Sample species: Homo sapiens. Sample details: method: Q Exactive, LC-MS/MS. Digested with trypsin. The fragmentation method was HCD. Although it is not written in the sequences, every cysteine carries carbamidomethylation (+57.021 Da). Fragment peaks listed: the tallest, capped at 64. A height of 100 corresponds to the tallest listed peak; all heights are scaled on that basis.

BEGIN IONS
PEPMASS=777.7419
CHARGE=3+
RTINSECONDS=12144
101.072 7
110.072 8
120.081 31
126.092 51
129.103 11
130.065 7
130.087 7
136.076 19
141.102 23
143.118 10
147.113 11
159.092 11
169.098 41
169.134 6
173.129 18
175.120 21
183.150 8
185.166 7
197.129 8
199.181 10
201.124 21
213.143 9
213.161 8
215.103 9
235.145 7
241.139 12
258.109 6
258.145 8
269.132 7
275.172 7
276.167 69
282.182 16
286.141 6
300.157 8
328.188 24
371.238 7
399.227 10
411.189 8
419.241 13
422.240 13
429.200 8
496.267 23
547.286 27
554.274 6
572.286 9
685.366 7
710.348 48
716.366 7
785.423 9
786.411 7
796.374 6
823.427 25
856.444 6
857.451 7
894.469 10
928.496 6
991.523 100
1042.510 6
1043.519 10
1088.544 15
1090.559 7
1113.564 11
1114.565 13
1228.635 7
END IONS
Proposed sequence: SLGQWLQEEK[+42.0106]VPAIYGVDTR
Confidence: probable, 95%
Alternatives: [+42.0106]-SLGQWLQEEKVPAIYGVDTR - outside chance, 5%
Too few site-determining ions to place the modification firmly.
PTMs: acetylation on K10; Calculated monoisotopic mass: 2330.1907 Da; Explained intensity: 66%; Bond coverage: 11 of 19; Source protein: Carbamoyl-phosphate synthase [ammonia], mitochondrial (CPS1, P31327); Protein positions: 148-167; Neutral mass: 2330.204 Da
Fragment ions (top candidate):
ion	m/z
y9	991.523
y2	276.167
imm(K(ac)-17)	126.092
y6	710.348
internal PA	169.098
y5	547.286
y7	823.427
internal PA-28	141.102
y9^2+	496.267
y1	175.120
b2	201.124
imm(Y)	136.076
a2	173.129
internal PAI	282.182
imm(W)	159.092
y8	894.469
internal EK[+42.0106]V	399.227
imm(K(ac))	143.118
internal VD	215.103
b5	572.286
internal EEK[+42.0106]-18	411.189
b3	258.145
internal EEK[+42.0106]	429.200
internal VP	197.129
internal EK[+42.0106]	300.157
b6	685.366
imm(Q)	101.072
internal VP-28	169.134
b5-18	554.274
internal QE	258.109